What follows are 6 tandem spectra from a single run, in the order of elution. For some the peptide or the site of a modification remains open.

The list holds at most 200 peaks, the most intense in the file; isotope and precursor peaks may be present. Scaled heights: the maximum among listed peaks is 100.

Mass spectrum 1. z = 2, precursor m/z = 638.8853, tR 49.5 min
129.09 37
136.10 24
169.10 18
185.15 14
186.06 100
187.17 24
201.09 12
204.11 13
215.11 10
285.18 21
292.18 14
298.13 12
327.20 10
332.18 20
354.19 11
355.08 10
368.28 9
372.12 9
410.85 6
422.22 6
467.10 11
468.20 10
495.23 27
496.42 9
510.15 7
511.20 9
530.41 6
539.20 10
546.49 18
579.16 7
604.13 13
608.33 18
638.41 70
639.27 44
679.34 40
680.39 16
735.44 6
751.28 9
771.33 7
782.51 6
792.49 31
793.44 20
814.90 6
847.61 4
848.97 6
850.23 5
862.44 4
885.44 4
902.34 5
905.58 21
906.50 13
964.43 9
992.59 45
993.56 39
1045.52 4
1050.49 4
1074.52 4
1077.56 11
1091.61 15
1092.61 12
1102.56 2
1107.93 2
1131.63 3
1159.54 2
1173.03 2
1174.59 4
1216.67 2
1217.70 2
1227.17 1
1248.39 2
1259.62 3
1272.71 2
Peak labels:
y2 +GK 204.11
y3 +K 332.18
y4 +Y 495.23
y5 +L 608.33
y6 +A 679.34
y7 +L 792.49
y8 +L 905.58
y9 +S 992.59
y10 +V 1091.61
y10^2 546.49
b2 +AN 186.06
b3 +V 285.18
b4 +S 372.12
b8 782.51
y1-H2O 129.09
b2-NH3 169.10
b4-H2O 354.19
b5-H2O 467.10
a10 1045.52
a11 1102.56
imm(Y) 136.10
y4+i 496.42
y6+i 680.39
y7+i 793.44
y8+i 906.50
y10+i 1092.61
Peptide call: ANVSLLALYKGK
Match confidence: almost certain, 99%
Theoretical neutral mass: 1275.7551 Da; Cleavage: one end was not made by the enzyme; Order not fixed by the main ion series: A1-N2, G11-K12

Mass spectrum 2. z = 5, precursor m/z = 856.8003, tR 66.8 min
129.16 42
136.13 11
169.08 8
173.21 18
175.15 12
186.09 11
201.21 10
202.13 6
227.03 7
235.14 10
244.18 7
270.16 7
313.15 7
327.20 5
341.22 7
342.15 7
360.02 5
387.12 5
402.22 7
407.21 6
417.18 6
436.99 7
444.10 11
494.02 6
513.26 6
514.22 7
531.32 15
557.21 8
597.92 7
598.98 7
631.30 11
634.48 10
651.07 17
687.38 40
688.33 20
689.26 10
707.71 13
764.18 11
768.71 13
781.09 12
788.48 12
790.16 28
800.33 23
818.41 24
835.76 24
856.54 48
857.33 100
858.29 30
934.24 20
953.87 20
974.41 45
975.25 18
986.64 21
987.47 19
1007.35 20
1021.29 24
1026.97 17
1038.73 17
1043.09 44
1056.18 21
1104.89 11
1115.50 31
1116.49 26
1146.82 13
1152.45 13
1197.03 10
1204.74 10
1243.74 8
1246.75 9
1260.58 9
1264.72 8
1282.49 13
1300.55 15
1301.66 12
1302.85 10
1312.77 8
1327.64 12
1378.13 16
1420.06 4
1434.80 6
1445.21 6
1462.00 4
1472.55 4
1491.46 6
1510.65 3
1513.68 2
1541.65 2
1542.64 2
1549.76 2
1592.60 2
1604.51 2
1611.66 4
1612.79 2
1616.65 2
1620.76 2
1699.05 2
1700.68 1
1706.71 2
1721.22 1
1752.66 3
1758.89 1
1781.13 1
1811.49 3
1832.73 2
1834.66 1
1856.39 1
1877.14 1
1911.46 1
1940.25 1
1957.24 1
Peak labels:
y1 +R 175.15
y3 +NL 402.22
y4 +E 531.32
y6 +GV 687.38
y7 +I 800.33
y9 +EG 986.64
y9^2 494.02
y10 +E 1115.50
y11 +K 1243.74
y12 +G 1300.55
y12^2 651.07
y14^2 +II 764.18
y26^3 974.41
y27^3 +V 1007.35
b2 +IS 201.21
b11^2 631.30
b14 +VED 1604.51
b28^3 1056.18
y4-H2O 513.26
y4-NH3 514.22
b4-H2O 417.18
b13-NH3 1472.55
b22-H2O^2 1260.58
a2 173.21
a4 407.21
y12-H2O or y34^3 1282.49
imm(Y) 136.13
y6+i 688.33
y10+i 1116.49
y12+i 1301.66
Peptide call: ISSM[+15.9949]NSAHC[+47.9847]EHVEDEGESRYVLTDIIGKEEGIGVENLR
Match confidence: less likely, 30%
Alternative assignments: other [more likely than not, 70%]

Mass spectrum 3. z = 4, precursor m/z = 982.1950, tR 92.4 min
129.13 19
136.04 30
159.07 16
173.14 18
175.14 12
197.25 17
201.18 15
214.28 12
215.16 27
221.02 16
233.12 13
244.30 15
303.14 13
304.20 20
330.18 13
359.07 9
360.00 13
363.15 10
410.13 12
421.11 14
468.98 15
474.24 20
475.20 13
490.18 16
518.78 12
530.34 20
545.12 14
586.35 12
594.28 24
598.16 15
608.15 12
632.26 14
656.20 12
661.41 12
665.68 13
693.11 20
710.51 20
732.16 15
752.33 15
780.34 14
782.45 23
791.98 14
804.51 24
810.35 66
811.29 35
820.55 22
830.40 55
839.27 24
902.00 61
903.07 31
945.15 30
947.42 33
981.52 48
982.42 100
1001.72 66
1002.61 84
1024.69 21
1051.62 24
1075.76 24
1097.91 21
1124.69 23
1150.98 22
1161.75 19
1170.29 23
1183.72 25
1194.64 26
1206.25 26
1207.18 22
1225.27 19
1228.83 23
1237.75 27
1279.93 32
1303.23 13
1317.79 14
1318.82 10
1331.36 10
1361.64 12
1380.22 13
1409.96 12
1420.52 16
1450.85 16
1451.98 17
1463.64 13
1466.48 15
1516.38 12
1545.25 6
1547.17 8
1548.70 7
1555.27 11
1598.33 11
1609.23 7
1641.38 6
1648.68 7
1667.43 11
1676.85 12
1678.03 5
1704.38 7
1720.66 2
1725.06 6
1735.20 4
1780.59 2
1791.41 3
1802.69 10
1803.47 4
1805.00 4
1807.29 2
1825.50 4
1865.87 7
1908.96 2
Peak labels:
y1 +R 175.14
y2 +E 304.20
y4 +MY 598.16
y6 +PD 810.35
y7 +H 947.42
y7^2 474.24
y12^2 791.98
y13^2 +G 820.55
y14 +Y 1802.69
y14^2 902.00
y16^2 +SL 1001.72
y17^2 +V 1051.62
y25^2 1547.17
y29^2 1725.06
y31^3 +DF 1237.75
b2 +LT 215.16
b3 +D 330.18
b13^2 710.51
b14 +E 1548.70
b15 +Q 1676.85
y11-H2O 1463.64
b30-H2O^2 1720.66
a15 1648.68
imm(Y) 136.04
y6+i 811.29
b15+i 1678.03
Peptide call: LTDFGAARELDDDEQFVSLYGTEEYLHPDMYER via the M+1 peak
Match confidence: almost certain, 99%
Theoretical neutral mass: 3923.7472 Da; Order not fixed by the main ion series: L1-T2, G5-R8, E9-D13, S18-L19, T22-L26, P28-D29, M30-Y31

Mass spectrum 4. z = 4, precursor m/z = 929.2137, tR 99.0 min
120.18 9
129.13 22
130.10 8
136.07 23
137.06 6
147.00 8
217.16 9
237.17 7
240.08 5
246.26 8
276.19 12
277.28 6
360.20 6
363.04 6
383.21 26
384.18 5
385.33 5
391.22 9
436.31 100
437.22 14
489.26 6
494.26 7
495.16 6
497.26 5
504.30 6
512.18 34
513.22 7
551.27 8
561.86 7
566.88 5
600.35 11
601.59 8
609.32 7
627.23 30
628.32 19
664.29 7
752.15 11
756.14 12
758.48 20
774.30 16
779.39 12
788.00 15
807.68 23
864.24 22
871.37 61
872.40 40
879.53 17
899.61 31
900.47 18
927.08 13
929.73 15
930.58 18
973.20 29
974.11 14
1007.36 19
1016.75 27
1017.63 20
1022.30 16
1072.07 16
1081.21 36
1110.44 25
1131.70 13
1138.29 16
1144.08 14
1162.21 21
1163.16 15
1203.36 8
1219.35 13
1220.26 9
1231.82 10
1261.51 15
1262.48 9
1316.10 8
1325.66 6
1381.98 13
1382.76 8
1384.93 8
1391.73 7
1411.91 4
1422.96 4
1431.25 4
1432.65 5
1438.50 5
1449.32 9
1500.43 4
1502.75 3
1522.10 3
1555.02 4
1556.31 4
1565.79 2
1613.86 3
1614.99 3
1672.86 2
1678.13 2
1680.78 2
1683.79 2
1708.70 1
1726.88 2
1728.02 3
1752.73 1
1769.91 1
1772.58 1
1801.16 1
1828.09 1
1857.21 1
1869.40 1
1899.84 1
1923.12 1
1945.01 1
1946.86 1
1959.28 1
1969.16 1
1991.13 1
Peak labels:
y1 +K 147.00
y2 +V 246.26
y3 +H 383.21
y4 +E 512.18
y5 +D 627.23
y6 +F 774.30
y7 +P 871.37
y7^2 436.31
y8 +C[+47.9847] 1022.30
b2 +FK 276.19
b3 +D 391.22
b4 +L 504.30
b14 1613.86
b14^2 807.68
b15 +I 1726.88
b15^2 864.24
b16^2 +A 899.61
b17 +F 1945.01
b17^2 973.20
b18^2 +S 1016.75
b20^2 +QY 1162.21
y1-H2O 129.13
y4-H2O 494.26
y5-H2O 609.32
y10-NH3 1261.51
a3 363.04
b19-NH3^2 or b19-H2O^2 1072.07
imm(Y) 136.07
y3+i 384.18
y4+i 513.22
y7+i 872.40
y10-NH3+i 1262.48
b14+i 1614.99
b15+i 1728.02
Peptide call: FKDLGEEHFKGLVLIAFSQYLQQC[+47.9847]PFDEHVK
Match confidence: highly likely, 85%
Alternative assignments: other [less likely, 15%]
Theoretical neutral mass: 3712.8236 Da; Order not fixed by the main ion series: F1-K2, G5-L14, Q19-Y20, L21-Q23

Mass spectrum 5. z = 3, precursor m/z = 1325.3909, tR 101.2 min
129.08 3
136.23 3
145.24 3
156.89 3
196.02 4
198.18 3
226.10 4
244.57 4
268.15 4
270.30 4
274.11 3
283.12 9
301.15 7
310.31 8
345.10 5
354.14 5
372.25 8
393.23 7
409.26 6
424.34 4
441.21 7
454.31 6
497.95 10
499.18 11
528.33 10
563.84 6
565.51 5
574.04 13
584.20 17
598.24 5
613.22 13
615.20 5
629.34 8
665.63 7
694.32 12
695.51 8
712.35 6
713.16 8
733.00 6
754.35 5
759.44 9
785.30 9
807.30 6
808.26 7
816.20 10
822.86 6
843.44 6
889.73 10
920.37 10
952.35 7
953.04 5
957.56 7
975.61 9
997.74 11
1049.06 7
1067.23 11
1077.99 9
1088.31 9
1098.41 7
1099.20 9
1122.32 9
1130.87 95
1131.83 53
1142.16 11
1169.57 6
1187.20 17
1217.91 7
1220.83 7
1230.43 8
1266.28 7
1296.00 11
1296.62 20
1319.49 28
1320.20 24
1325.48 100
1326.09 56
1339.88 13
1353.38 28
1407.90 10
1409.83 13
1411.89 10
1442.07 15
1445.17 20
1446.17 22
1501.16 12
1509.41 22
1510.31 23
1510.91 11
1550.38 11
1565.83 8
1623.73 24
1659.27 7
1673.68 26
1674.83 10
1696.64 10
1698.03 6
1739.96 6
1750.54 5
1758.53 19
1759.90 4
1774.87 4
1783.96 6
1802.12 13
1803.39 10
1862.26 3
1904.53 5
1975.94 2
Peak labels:
y2 +YK 310.31
y3 +V 409.26
y8 975.61
y19^2 1130.87
y22^2 +CII 1296.00
y23^2 +D 1353.38
y24^2 +L 1409.83
y25^2 +A 1445.17
y26^2 +E 1510.31
y29^2 +TLL 1673.68
y31^2 +GI 1758.53
y32^2 +S 1802.12
b3 +EGN 301.15
b4 +A 372.25
b7 +SGI 629.34
b9 +TL 843.44
y1-H2O 129.08
y8-H2O 957.56
y19-H2O^2 1122.32
b3-H2O 283.12
b4-H2O 354.14
b5-H2O 441.21
b6-NH3 499.18
b8-H2O 712.35
parent-H2O^3 1319.49
imm(Y) 136.23
Peptide call: EGNASGITLLEALDCIIPPQRPTN[+0.9840]KPLRLPLQDVYK
Match confidence: less likely, 30%
Alternative assignments: EGNASGITLLEALDCIIPPQ[+0.9840]RPTNKPLRLPLQDVYK [less likely, 30%]; EGNASGITLLEALDCIIPPQRPTNKPLRLPLQDVYK via the M+1 peak [less likely, 5%]; EGNASGITLLEALDCIIPPQRPTNKPLRLPLQ[+0.9840]DVYK [less likely, 5%]; other [less likely, 30%]

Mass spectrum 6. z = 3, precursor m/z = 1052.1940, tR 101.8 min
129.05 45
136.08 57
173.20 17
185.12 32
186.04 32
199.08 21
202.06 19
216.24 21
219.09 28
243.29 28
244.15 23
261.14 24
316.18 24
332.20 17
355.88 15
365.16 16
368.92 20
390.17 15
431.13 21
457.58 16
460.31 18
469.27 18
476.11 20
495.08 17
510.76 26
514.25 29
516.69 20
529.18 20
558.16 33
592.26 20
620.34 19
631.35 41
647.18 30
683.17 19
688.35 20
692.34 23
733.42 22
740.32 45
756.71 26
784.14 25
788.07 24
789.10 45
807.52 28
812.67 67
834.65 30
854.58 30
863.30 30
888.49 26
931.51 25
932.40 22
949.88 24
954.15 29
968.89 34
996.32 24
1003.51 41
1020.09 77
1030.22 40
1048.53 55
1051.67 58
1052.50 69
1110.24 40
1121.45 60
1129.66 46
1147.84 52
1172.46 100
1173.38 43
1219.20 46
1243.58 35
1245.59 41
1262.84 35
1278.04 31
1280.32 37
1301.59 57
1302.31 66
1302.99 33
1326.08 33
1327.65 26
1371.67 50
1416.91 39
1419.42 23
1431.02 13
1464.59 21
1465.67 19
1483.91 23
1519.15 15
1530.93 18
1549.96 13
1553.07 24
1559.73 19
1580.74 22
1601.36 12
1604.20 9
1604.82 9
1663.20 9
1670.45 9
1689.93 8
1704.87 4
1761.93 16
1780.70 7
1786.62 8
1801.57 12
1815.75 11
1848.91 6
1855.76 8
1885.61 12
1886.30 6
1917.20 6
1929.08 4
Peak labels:
y4 476.11
y6 +YT 740.32
y10 1172.46
y11 +E 1301.59
y12 +Y 1464.59
b3^2 +RTL 186.04
b7 733.42
b8^2 +Q 431.13
b12^2 631.35
b15^2 +IDS 789.10
b16 +L 1689.93
b19^2 +YEG 1020.09
b12-H2O 1243.58
a1 129.05
y13-H2O or b15-NH3 1559.73
imm(Y) 136.08
y10+i 1173.38
y12+i 1465.67
Peptide call: RTLSSSTQASIEIDSLYEGIDFYTSITR via the M+1 peak
Match confidence: more likely than not, 65%
Alternative assignments: RTLSSSTQASIEIDSLYEGIDFYTSLTR via the M+1 peak [less likely, 30%]
Leucine and isoleucine cannot be told apart here.

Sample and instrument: Sample source (organism): Xenopus laevis. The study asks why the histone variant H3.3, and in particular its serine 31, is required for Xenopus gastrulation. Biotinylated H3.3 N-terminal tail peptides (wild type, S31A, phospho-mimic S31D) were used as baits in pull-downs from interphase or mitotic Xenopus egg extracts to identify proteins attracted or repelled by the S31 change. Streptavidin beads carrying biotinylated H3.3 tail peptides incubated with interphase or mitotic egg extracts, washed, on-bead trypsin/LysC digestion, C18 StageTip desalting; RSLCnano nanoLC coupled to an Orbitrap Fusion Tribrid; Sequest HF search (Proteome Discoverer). Conditions of this sample: material: egg extract; extract: biotinylated H3.3 N-terminal tail peptide pull-down, streptavidin beads. Protease for the digest: trypsin. The technique used to fragment the peptides was HCD. Expect fragment mass errors of up to 0.5 m/z.